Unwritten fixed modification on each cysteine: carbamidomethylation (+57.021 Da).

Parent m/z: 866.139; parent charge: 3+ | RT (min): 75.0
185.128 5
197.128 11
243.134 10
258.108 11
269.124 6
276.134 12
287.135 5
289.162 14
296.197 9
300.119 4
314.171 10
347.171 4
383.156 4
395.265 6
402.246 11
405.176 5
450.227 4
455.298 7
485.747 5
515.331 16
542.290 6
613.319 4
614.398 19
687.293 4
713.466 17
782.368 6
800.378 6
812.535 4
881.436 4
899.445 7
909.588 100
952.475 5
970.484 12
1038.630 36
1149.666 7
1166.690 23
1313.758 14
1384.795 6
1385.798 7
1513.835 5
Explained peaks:
- 185.13: internal AL
- 197.13: internal PV
- 243.13: internal LE
- 258.11: internal QE
- 269.12: b3-H2O
- 276.13: internal FQ
- 287.14: b3
- 289.16: y3
- 296.20: internal PVV
- 300.12: internal PDS
- 314.17: internal ALE
- 347.17: internal AFQ
- 395.27: internal PVVV
- 402.25: y4
- 405.18: internal FQE
- 455.30: y9++
- 515.33: y5
- 613.32: internal PDSTIV
- 614.40: y6
- 687.29: b7
- 713.47: y7
- 782.37: b8-H2O
- 800.38: b8
- 812.54: y8
- 881.44: b9-H2O
- 899.45: b9
- 909.59: y9
- 952.48: b10-H2O
- 970.48: b10
- 1038.63: y10
- 1149.67: y11-NH3
- 1166.69: y11
- 1313.76: y12
- 1384.80: y13
- 1385.80: y13 M+1
- 1513.84: y14
Sequence: ATNPDSTIVALEAFQEPVVVILGGR, secure, 99%
Modifications: none; Calculated mass: 2595.3908 Da; Explained intensity: 96%; Bond coverage: 17 of 24; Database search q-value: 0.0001; Taxon: Coprothermobacter proteolyticus; Neutral mass: 2595.395 Da; Stretches of unproven order: A1-N3, P4-T7, G23-R25

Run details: The sample: organism: SEM1b microbial consortium (Ruminiclostridium thermocellum, Coprothermobacter proteolyticus, Methanothermobacter thermautotrophicus and others); material: cells from culture; medium: spruce cellulose medium; time: 23 h. Protein cleavage by trypsin. MS instrument: Q Exactive | fragmentation: HCD.